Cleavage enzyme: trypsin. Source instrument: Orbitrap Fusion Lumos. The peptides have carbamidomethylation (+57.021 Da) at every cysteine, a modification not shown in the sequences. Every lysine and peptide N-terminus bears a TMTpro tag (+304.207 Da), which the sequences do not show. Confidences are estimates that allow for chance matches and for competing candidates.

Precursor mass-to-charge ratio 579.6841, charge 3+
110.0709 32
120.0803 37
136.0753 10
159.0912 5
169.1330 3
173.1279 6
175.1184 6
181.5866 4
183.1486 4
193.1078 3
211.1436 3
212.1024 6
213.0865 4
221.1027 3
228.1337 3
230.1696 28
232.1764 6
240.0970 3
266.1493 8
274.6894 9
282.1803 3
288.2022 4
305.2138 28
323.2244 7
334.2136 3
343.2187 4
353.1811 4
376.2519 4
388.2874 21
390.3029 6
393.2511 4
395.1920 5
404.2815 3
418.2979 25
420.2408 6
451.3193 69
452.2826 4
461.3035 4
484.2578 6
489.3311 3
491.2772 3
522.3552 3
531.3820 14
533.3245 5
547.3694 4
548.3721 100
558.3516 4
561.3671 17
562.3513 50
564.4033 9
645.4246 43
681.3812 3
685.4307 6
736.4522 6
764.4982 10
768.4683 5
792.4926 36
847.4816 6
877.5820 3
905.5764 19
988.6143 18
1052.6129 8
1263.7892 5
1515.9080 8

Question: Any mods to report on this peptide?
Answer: Yes, oxidation on M6.

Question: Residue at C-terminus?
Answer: Residue: lysine (K).

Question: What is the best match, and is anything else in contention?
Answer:
  ILNFLM[+15.9949]HPK, very strong, 99%

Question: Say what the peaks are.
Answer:
- Imm-H, 110.0709
- Imm-F, 120.0803
- int LN, 228.1337
- y2^2+, 274.6894
- intact tag, 305.2138
- y3^2+, 343.2187
- a1, 390.3029
- b1, 418.2979
- y1, 451.3193
- b2, 531.3820
- y2, 548.3721
- prec-CH4SO^3+, 558.3516
- b3, 645.4246
- y3, 685.4307
- a4, 764.4982
- y4-CH4SO, 768.4683
- b4, 792.4926
- a5, 877.5820
- b5, 905.5764
- b6-CH4SO, 988.6143
- b6, 1052.6129

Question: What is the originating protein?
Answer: Protein DEK (Dek, Q7TNV0), residues 183 to 191.

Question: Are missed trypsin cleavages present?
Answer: None present.